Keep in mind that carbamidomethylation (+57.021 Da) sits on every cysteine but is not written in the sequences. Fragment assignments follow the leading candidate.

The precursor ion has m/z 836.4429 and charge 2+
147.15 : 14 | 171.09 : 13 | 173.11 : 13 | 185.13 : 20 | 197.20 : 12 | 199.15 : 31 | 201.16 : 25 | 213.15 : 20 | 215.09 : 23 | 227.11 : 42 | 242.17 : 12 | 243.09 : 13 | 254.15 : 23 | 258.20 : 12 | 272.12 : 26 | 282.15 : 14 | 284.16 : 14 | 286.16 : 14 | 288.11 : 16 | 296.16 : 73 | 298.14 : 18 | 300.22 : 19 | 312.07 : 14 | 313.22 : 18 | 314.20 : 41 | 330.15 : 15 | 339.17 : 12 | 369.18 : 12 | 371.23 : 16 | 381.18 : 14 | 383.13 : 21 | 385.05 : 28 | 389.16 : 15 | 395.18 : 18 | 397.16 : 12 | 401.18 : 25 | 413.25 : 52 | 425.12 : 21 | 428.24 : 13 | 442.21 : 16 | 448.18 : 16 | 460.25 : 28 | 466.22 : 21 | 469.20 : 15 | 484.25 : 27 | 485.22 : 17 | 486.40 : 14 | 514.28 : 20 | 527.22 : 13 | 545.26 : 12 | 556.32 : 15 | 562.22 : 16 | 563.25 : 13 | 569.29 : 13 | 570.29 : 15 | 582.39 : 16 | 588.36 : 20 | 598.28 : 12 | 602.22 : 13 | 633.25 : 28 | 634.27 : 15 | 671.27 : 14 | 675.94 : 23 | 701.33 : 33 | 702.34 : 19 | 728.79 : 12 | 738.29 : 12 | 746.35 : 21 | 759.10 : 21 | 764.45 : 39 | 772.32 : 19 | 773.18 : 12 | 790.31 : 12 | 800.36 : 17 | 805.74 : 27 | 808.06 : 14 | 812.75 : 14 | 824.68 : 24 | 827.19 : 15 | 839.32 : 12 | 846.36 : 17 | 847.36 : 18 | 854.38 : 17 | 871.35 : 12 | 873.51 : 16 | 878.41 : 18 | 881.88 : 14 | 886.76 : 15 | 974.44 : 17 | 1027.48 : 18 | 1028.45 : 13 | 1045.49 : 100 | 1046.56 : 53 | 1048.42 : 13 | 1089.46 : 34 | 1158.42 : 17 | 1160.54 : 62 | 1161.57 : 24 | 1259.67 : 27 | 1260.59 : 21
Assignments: 147.15 y1 +K, 448.18 y4 +ADD, 562.22 y5 +N, 633.25 y6 +A, 746.35 y7 +L, 847.36 y8 +T, 1045.49 y10 +PT, 1158.42 y11 +I, 227.11 b2 +LL, 298.14 b3 +A, 385.05 b4 +S, 514.28 b5 +E, 199.15 a2, 634.27 y6 13C, 1046.56 y10 13C
Matches:
  LLASEIPTTLANADDK [firm]
Mods: none | Theoretical neutral mass: 1670.8727 Da | Precursor mass error: -0.9 ppm | Backbone bonds with an ion: 11 of 15 | Precursor neutral mass: 1670.871 Da

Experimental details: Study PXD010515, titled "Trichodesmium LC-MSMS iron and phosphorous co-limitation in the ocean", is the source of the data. This one is from Trichodesmium erythraeum IMS101. Recorded for this sample: strain: IMS101. Digest: trypsin. For these measurements the instrument was Orbitrap Fusion. Fragment tolerance: 0.5 m/z.